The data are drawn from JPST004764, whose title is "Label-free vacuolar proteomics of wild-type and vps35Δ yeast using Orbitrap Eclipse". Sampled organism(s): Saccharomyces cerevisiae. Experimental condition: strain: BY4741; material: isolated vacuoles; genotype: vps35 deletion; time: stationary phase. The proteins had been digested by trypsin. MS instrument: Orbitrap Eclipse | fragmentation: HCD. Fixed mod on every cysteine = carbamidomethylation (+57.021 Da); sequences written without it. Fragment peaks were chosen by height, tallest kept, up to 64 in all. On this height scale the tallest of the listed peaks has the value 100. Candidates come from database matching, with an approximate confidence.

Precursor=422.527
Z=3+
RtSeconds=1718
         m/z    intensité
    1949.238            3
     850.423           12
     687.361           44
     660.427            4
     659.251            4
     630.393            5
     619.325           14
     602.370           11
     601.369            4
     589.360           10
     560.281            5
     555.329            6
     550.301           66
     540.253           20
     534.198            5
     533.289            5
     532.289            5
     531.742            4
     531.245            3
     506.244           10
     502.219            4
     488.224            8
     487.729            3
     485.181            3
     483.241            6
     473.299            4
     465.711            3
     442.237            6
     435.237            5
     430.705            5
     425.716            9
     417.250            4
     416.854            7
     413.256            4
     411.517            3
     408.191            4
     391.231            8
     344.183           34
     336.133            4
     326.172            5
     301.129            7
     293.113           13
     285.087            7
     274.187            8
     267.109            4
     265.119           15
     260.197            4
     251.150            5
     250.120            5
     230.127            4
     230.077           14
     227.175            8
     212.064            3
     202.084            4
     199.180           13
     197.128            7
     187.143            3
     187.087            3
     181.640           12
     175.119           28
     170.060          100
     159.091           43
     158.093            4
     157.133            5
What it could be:
#1 WDNYHEFVR [99%]
Formula: C59H76N16O16
Bonds covered: 6 of 8
Marked peaks:
mz,ion
550.301,y4
687.361,y5
159.091,W immonium
344.183,y5 2+
175.119,y1
540.253,y8 2+
230.077,int(DN)
850.423,y6
425.716,y6 2+
274.187,y2
416.854,precursor-NH3 3+
301.129,int(YH)
532.289,y4-H2O
267.109,int(HE)
531.742,y8-NH3 2+
158.093,y1-NH3
202.084,int(DN-CO)
531.245,y8-H2O 2+